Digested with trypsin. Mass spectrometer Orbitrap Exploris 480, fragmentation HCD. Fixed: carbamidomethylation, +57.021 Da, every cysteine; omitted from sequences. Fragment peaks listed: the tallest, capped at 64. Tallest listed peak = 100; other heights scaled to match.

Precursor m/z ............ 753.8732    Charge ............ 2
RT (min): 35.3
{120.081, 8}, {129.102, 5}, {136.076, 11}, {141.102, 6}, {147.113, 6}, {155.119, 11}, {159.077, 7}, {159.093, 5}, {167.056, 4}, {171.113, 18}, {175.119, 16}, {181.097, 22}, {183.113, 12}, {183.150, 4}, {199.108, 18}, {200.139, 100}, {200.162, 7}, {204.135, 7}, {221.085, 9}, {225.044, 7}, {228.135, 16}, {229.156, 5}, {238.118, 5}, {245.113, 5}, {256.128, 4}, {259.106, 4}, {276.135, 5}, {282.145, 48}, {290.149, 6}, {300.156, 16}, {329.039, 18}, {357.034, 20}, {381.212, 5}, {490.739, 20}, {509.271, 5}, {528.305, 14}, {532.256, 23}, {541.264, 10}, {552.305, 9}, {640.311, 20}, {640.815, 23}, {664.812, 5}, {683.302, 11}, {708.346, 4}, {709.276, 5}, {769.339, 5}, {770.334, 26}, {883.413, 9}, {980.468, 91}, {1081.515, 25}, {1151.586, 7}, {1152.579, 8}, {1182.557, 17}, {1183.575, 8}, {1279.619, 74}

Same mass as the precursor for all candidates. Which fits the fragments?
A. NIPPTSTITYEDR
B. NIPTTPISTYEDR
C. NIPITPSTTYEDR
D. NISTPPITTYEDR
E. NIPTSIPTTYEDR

B
b and y ions that find a matching peak: 7 for A, 13 for B, 7 for C, 6 for D and 9 for E.

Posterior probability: 0.99
Fragment annotation: y1 at 175.119; y2 at 290.149; y5 at 683.302; y6 at 770.334; y7 at 883.413; y8 at 980.468; y8++ at 490.739; y9 at 1081.515; y9++ at 541.264; y10 at 1182.557; y11 at 1279.619; y11++ at 640.311; b2 at 228.135; y9-H2O++ at 532.256; b5-H2O at 509.271; a2 at 200.139; internal PT-CO at 171.113; internal PT-H2O at 181.097; internal PT at 199.108; internal PTT-H2O at 282.145; internal PTT at 300.156; Imm-Y at 136.076; y11++ 13C at 640.815